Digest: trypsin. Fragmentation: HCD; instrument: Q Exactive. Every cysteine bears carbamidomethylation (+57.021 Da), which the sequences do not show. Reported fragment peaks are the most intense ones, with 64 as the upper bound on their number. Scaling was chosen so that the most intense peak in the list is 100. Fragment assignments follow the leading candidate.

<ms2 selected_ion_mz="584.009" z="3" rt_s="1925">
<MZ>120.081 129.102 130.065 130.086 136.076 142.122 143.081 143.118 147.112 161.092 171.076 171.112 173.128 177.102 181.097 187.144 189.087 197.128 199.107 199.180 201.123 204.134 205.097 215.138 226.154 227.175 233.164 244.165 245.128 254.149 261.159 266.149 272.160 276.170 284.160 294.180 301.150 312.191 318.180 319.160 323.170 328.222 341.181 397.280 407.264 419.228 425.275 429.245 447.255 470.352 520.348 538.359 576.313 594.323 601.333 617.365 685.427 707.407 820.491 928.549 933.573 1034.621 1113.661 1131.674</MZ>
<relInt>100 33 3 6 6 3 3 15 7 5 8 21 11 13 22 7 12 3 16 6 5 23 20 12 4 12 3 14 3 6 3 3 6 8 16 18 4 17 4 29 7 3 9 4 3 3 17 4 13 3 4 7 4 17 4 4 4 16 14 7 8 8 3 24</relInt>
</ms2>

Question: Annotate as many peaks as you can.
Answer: y1 +K 147.11, y2 +G 204.13, y3 +N(+0.98) 319.16, y4 +K 447.26, y5 +F 594.32, y6 +L 707.41, y7 +I 820.49, y8 +I 933.57, y9 +T 1034.62, y10 +P 1131.67, b2 +FG 205.10, b3 +I 318.18, b4 +T 419.23, y1-H2O 129.10, y1-NH3 130.09, y3-H2O 301.15, y4-H2O 429.25, y10-H2O 1113.66, b6-H2O 601.33, a2 177.10, internal-GI-CO 143.12, internal-TS-CO 161.09, internal-TS-H2O 171.08, internal-GI 171.11, internal-SI-CO 173.13, internal-PT-H2O 181.10, internal-IT-CO 187.14, internal-TS 189.09, internal-IT-H2O 197.13, internal-PT 199.11, internal-II-CO 199.18, internal-SI 201.12, internal-IT 215.14, internal-II 227.18, internal-LF-CO 233.16, internal-GIT-H2O 254.15, internal-LF 261.16, internal-GIT 272.16, internal-FK 276.17, internal-IPT-H2O 294.18, internal-IPT 312.19, internal-TII 328.22, internal-IPTI 425.28, internal-PTIIL 538.36, internal-PTIILF 685.43, F immonium 120.08

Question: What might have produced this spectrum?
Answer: {"FGITSIPTIILFKN(+0.98)GK": "99%"}

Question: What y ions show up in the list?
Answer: y1, y2, y3, y4, y5, y6, y7, y8, y9 and y10.